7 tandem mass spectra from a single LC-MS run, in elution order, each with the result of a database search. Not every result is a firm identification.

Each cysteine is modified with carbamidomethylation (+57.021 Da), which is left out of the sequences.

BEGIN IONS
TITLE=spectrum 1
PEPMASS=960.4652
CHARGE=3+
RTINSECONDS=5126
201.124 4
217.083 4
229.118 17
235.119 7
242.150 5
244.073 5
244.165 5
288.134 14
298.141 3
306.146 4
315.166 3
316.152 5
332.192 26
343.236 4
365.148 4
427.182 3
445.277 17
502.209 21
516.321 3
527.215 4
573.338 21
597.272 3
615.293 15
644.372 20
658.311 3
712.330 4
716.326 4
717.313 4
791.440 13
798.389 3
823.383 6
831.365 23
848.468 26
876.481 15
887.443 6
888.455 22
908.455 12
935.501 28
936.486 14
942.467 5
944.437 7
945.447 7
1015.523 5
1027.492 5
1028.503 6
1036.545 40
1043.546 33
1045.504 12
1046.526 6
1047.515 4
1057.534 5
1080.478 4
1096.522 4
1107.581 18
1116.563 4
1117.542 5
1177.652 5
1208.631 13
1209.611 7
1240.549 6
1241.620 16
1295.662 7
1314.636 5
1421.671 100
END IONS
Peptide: IDSEGGVSAN(deam)HTSRATSTATSGFAGAIGQK (85%) / IDSEGGVSANHTSRATSTATSGFAGAIGQK via the M+1 peak (5%) / IDSEGGVSANHTSR(cit)ATSTATSGFAGAIGQK (5%)
Annotation for the leading candidate: 201.124 (a2) | 217.083 (SE internal) | 229.118 (b2) | 242.150 (GAI internal) | 298.141 (b3-H2O) | 315.166 (y3-NH3) | 316.152 (b3) | 332.192 (y3) | 427.182 (b4-H2O) | 445.277 (y4) | 502.209 (b5) | 516.321 (y5) | 573.338 (y6) | 644.372 (y7) | 658.311 (b7) | 791.440 (y8) | 848.468 (y9) | 935.501 (y10) | 1036.545 (y11) | 1107.581 (y12) | 1208.631 (y13) | 1295.662 (y14)

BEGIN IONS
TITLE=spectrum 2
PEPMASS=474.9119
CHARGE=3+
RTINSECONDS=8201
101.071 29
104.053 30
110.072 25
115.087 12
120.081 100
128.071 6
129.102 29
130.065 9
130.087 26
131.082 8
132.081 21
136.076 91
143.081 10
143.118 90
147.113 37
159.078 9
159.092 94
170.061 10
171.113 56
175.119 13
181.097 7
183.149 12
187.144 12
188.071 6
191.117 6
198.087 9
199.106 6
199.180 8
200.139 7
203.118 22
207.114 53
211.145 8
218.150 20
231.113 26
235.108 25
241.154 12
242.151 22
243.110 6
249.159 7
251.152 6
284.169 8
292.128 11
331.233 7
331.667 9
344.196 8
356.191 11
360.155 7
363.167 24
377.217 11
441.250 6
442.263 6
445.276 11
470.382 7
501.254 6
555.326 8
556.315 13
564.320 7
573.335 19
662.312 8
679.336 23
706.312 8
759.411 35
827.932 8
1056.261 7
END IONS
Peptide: AVAYQMWQNLAK (99%)
Annotation: 101.071 (imm. Q) | 104.053 (imm. M) | 129.102 (y1-H2O) | 130.087 (y1-NH3) | 136.076 (imm. Y) | 143.118 (a2) | 147.113 (y1) | 159.092 (imm. W) | 171.113 (b2) | 200.139 (y2-H2O) | 207.114 (AY-CO internal) | 218.150 (y2) | 235.108 (AY internal) | 242.151 (b3) | 243.110 (QN internal) | 292.128 (YQ internal) | 331.233 (y3) | 356.191 (QNL internal) | 363.167 (AYQ internal) | 445.276 (y4) | 573.335 (y5) | 759.411 (y6)

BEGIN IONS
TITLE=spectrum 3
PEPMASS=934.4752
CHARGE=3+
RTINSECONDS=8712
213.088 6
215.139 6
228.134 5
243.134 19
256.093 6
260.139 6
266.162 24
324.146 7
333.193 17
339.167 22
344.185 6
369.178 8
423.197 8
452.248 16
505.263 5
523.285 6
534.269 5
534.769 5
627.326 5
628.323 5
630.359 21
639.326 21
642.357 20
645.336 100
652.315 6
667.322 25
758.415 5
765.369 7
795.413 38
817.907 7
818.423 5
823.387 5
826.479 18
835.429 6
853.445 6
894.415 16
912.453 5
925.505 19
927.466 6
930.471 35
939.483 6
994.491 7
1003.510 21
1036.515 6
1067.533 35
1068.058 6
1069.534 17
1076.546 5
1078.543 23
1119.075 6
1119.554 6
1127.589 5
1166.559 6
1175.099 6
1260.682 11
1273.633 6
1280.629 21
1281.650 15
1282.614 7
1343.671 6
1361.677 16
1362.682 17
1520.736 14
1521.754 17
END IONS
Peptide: IETWHKPDLGTLENVHGLDPNTWK via the M+1 peak (90%)
Annotation: 213.088 (PD internal) | 215.139 (a2) | 243.134 (b2) | 266.162 (HK internal) | 324.146 (WH internal) | 333.193 (y2) | 344.185 (b3) | 423.197 (HGLD internal) | 534.269 (y9^2+) | 534.769 (y9^2+ 13C) | 627.326 (y5-H2O) | 639.326 (a5) | 645.336 (y5) | 667.322 (b5) | 795.413 (b6) | 817.907 (b14^2+) | 912.453 (y8-H2O) | 927.466 (b16-NH3^2+) | 930.471 (y8) | 994.491 (y18-H2O^2+) | 1003.510 (y18^2+) | 1067.533 (y9) | 1069.534 (b19-H2O^2+) | 1078.543 (b19^2+) | 1175.099 (b21-H2O^2+) | 1280.629 (y11)

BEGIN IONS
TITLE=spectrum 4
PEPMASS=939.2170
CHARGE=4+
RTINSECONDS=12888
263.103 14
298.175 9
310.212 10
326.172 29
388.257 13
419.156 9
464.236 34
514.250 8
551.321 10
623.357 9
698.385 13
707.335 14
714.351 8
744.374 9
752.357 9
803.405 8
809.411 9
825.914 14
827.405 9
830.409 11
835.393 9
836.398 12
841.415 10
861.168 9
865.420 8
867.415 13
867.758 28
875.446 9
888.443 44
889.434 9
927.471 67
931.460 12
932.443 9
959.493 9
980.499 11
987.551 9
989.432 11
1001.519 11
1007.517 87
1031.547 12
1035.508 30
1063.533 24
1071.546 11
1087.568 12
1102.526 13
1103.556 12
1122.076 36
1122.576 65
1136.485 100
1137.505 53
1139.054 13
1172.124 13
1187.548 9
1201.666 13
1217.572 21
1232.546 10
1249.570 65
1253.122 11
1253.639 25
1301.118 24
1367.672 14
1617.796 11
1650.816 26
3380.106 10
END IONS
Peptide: FPFSIDQEGDIYVTQPLDREEKDAYVFYAVAK (90%)
Annotation: 326.172 (PLD internal) | 388.257 (y4) | 551.321 (y5) | 698.385 (y6) | 707.335 (b6) | 835.393 (b7) | 841.415 (y29^4+) | 1007.517 (y17^2+) | 1031.547 (y9) | 1071.546 (y18^2+) | 1102.526 (b19-H2O^2+) | 1122.076 (y19^2+) | 1122.576 (y19^2+ 13C) | 1136.485 (b10) | 1232.546 (b11-NH3) | 1249.570 (b11) | 1253.122 (y21^2+)

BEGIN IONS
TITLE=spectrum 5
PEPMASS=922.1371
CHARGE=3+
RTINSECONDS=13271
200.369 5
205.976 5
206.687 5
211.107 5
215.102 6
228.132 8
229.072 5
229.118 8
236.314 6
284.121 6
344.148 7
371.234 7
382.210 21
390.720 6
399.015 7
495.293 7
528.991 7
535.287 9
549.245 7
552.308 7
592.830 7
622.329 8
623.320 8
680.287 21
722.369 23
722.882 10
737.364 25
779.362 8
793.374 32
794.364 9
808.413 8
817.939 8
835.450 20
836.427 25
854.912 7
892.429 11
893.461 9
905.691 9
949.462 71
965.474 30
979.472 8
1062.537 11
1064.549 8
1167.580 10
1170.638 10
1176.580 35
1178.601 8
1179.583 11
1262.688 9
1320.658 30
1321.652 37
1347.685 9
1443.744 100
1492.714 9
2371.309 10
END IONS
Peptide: HLGNTVN(deam)VEVDAAPGLNLGVIMNEMR (55%) / HLGN(deam)TVNVEVDAAPGLNLGVIMNEMR (40%)
Localization is not certain.
Annotation for the leading candidate: 211.107 (VE-H2O internal) | 215.102 (VN(deam) internal) | 229.118 (VE internal) | 344.148 (N(deam)VE internal) | 382.210 (PGLN internal) | 495.293 (PGLNL internal) | 549.245 (y4) | 622.329 (b6) | 680.287 (y5) | 722.369 (y13^2+) | 737.364 (b7) | 793.374 (y6) | 836.427 (b8) | 892.429 (y7) | 949.462 (y8) | 965.474 (b9) | 1062.537 (y9) | 1064.549 (b10) | 1176.580 (y10) | 1179.583 (b11) | 1321.652 (b13) | 1443.744 (y13)

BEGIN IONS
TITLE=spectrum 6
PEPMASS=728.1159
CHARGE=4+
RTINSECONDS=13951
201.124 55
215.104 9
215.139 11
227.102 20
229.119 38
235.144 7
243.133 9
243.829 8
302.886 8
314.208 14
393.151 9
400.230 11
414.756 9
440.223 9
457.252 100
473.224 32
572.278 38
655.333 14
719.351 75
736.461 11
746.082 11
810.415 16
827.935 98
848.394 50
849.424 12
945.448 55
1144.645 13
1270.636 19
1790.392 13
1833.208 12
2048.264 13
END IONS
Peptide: DLLEDKILYSHLVDYFPEFDGPQR (90%)
Annotation: 201.124 (a2) | 215.104 (VD internal) | 215.139 (LE-CO internal) | 227.102 (PE internal) | 229.119 (b2) | 243.133 (LE internal) | 314.208 (a3) | 400.230 (y3) | 440.223 (y4-NH3) | 457.252 (y4) | 473.224 (y8^2+) | 572.278 (y5) | 655.333 (b11-H2O^2+) | 719.351 (y6) | 810.415 (b7-NH3) | 827.935 (b14^2+) | 848.394 (y7) | 945.448 (y8)

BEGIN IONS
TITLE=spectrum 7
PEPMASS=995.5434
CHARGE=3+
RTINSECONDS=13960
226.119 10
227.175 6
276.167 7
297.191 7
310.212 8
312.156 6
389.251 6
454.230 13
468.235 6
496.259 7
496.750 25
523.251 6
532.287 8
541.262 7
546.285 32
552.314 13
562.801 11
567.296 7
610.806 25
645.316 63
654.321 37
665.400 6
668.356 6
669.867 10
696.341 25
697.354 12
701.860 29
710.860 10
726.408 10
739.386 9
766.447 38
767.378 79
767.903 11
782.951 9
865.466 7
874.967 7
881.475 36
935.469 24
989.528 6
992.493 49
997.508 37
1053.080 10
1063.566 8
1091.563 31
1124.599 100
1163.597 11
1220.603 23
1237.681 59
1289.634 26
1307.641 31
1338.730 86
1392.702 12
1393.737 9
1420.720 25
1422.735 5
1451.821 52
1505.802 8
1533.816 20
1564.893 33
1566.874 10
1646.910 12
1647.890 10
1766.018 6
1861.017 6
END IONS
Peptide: RGPGQAEAPAGVESILLTIKDDTIYLTR (99%)
Annotation: 226.119 (PAG internal) | 227.175 (IL internal) | 276.167 (y2) | 389.251 (y3) | 454.230 (PAGVE internal) | 468.235 (b10^2+) | 496.259 (b5) | 496.750 (b11^2+) | 541.262 (PAGVES internal) | 546.285 (b12^2+) | 552.314 (y4) | 562.801 (y9^2+) | 567.296 (b6) | 610.806 (b13^2+) | 645.316 (b14-H2O^2+) | 654.321 (b14^2+) | 665.400 (y5) | 669.867 (y11^2+) | 696.341 (b7) | 701.860 (b15-H2O^2+) | 710.860 (b15^2+) | 726.408 (y12^2+) | 739.386 (a8) | 766.447 (y6) | 767.378 (b8) | 782.951 (y13^2+) | 865.466 (b18-H2O^2+) | 881.475 (y7) | 935.469 (b10) | 989.528 (parent-H2O^3+) | 992.493 (b11) | 1063.566 (a12) | 1091.563 (b12) | 1124.599 (y9) | 1220.603 (b13) | 1237.681 (y10) | 1289.634 (b14-H2O) | 1307.641 (b14) | 1338.730 (y11) | 1420.720 (b15) | 1451.821 (y12) | 1505.802 (a16) | 1533.816 (b16) | 1564.893 (y13) | 1861.017 (b19)

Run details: The sample analysed here came from Homo sapiens. Experimental condition: material: colon mucosa biopsy; clinical group: rheumatoid arthritis, gastrointestinal healthy; method: label-free LC-MS/MS, Q Exactive Plus, positive DDA. Cleavage enzyme: trypsin. Ions fragmented via HCD.